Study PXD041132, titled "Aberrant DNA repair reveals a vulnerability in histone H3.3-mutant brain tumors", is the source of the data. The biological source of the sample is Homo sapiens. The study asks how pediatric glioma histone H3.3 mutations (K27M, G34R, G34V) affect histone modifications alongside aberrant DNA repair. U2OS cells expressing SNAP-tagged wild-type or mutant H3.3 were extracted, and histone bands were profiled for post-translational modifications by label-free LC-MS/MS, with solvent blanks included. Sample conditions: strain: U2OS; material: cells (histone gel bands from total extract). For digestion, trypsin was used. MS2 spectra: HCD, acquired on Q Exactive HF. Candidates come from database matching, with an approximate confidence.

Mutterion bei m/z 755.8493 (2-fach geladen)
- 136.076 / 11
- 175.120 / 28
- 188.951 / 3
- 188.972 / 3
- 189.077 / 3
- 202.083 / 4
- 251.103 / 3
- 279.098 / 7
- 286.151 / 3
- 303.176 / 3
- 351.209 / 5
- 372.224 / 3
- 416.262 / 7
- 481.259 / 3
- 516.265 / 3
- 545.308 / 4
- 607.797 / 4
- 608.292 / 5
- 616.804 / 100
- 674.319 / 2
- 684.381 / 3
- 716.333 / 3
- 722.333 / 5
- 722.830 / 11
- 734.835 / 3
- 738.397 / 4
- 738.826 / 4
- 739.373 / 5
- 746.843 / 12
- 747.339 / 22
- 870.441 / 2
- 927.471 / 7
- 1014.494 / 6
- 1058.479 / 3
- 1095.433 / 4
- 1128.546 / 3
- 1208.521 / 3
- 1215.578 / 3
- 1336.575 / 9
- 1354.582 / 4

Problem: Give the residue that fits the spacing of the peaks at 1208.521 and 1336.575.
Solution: The gap amounts to 128.054; the matching residue is glutamine (Q) at residue mass 128.059.

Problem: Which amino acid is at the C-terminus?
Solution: Arginine, written R.

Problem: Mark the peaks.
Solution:
y1	175.120
y2	303.176
y3	416.262
y4	545.308
y9++	516.265
y11++	616.804
y12++	674.319
b2	279.098
b10	1095.433
b11	1208.521
b12	1336.575
y2-NH3	286.151
y5-NH3	684.381
y7-NH3	870.441
y8-NH3	927.471
y9-NH3	1014.494
y10-NH3	1128.546
y11-NH3	1215.578
y11-H2O++	607.797
y11-NH3++	608.292
a2	251.103
parent-H2O++	746.843
parent-NH3++	747.339
int. SN	202.083
immonium Y	136.076

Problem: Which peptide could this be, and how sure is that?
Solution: YDSNSGGEREIQR
Probability correct: 0.99
Close rivals: none

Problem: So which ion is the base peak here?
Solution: The signal at m/z 616.804 corresponds to y11++, namely the last 11 residues (SNSGGEREIQR), charge 2+.

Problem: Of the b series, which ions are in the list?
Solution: b2, b10, b11 and b12.

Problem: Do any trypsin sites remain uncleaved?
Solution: The count is 1, after R9.

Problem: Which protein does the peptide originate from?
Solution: 26S proteasome regulatory subunit 4 (PSMC1, P62191), residues 295 to 307.